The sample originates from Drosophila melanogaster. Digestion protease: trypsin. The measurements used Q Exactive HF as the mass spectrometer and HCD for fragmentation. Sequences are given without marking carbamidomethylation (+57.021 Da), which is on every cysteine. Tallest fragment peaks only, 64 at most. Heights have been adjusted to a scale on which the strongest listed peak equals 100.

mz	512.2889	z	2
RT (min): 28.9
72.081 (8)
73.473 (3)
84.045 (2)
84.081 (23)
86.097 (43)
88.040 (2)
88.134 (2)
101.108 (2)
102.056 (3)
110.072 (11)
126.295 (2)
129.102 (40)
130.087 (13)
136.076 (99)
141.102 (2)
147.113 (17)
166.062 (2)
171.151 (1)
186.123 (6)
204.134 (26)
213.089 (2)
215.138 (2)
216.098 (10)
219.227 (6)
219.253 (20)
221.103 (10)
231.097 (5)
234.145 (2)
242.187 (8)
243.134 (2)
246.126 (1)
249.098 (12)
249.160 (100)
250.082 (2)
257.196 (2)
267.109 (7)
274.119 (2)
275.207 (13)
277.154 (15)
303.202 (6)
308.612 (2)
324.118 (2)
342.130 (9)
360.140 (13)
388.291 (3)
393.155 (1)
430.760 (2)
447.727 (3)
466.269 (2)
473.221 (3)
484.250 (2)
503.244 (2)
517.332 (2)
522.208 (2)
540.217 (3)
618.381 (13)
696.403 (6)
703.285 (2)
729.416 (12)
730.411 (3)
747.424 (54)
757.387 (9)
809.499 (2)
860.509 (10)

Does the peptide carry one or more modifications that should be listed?
No, there is none to report.

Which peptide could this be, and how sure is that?
YIETEIKK - near certain

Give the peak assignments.
imm E-H2O = 84.045, imm K-NH3 = 84.081, imm L/I = 86.097, imm K = 101.108, imm E = 102.056, y1-H2O = 129.102, y1-NH3 = 130.087, imm Y = 136.076, y1 = 147.113, internal-ET-H2O = 213.089, internal-IE-CO = 215.138, internal-ET = 231.097, internal-IK = 242.187, internal-IE = 243.134, a2 = 249.160, y2-H2O = 257.196, y2 = 275.207, b2 = 277.154, internal-ETE-H2O = 342.130, internal-ETE = 360.140, y3 = 388.291, y7^2 = 430.760, internal-IETE = 473.221, y4 = 517.332, y5 = 618.381, y6-H2O = 729.416, y6 = 747.424, y7 = 860.509

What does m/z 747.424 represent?
m/z 747.424 is identified as y6, representing the last 6 residues (ETEIKK), charge 1+.

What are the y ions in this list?
y1, y2, y3, y4, y5, y6 and y7.